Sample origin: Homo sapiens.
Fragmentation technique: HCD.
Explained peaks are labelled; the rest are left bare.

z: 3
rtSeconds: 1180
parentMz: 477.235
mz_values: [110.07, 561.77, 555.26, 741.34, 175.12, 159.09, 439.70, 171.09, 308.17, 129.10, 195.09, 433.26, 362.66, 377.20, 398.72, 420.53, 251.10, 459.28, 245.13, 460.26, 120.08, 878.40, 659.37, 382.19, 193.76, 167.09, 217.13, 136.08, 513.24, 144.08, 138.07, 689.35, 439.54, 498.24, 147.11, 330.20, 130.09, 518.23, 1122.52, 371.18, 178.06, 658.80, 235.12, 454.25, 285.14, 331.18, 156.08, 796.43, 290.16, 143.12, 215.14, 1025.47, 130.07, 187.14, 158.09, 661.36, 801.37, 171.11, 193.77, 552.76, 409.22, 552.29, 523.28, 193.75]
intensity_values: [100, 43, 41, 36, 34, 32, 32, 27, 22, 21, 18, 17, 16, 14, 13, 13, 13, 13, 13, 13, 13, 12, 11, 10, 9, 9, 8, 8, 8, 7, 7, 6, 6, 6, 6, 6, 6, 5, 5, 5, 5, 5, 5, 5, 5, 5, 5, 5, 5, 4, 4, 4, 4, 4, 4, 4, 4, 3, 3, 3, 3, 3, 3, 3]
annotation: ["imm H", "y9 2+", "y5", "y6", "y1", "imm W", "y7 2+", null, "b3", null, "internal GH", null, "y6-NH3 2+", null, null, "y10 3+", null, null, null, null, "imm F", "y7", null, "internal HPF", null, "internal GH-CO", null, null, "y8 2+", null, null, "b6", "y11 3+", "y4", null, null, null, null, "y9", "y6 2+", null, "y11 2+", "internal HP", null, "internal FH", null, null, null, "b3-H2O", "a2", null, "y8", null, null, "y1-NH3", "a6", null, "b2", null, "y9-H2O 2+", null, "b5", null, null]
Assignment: LGHPFHWGGHER 99%
Chemical formula: C66H88N22O15 | Share of listed intensity explained: 66% | Organism: Homo sapiens | Precursor neutral mass: 1428.683 Da